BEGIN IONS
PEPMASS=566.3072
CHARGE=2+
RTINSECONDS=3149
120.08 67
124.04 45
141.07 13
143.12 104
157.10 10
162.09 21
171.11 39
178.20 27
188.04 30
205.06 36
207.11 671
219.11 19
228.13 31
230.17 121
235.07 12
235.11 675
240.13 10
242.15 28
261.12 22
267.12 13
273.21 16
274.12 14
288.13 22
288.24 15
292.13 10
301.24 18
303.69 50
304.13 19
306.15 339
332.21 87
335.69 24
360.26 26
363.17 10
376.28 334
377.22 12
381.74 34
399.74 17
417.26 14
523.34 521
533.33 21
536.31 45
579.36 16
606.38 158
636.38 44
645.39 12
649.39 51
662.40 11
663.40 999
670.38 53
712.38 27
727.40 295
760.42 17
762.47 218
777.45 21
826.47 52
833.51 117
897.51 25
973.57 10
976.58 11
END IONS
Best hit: SFAVGM[Oxidation]FK[TMT6plex] (prob. 99%)
Modified residues: oxidation on M6 and a TMT 6/10/11-plex tag on K8
Chemical formula: C50[13C]4H83N10[15N]O13S
Monoisotopic mass: 1130.5997 Da
Error: +0.1 ppm
Intensity explained: 85%
Backbone bonds with an ion: 6 of 7
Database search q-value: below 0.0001
Source protein: Very long-chain specific acyl-CoA dehydrogenase, mitochondrial (Acadvl, P50544)
Taxon: Mus musculus
Stretches of unproven order: S1-F2
Peaks accounted for: 120.08 -> imm F, 143.12 -> int(AV-CO), 157.10 -> int(VG), 171.11 -> int(AV), 205.06 -> int(GM[Oxidation]), 207.11 -> a2, 219.11 -> int(FA), 228.13 -> int(AVG), 230.17 -> tag ion, 235.11 -> b2, 288.13 -> b3-H2O, 304.13 -> int(VGM[Oxidation]), 306.15 -> b3, 376.28 -> y1, 523.34 -> y2, 606.38 -> y3-CH4SO, 663.40 -> y4-CH4SO, 670.38 -> y3, 727.40 -> y4, 762.47 -> y5-CH4SO, 826.47 -> y5, 833.51 -> y6-CH4SO, 897.51 -> y6

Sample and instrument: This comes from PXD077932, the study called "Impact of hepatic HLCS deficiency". This one is from Mus musculus. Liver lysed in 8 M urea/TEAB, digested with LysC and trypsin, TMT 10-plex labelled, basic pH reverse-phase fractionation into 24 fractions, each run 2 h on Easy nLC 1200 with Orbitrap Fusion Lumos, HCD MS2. Sample conditions: run type: fraction series; material: liver; genotype: Hlcs floxed; time: 24 h fasted; tmt mix: eGFP-injected control and iCre-injected Hlcs liver knockout; fraction: 3. Proteins were subjected to digestion with trypsin. Acquired on Orbitrap Fusion Lumos with HCD.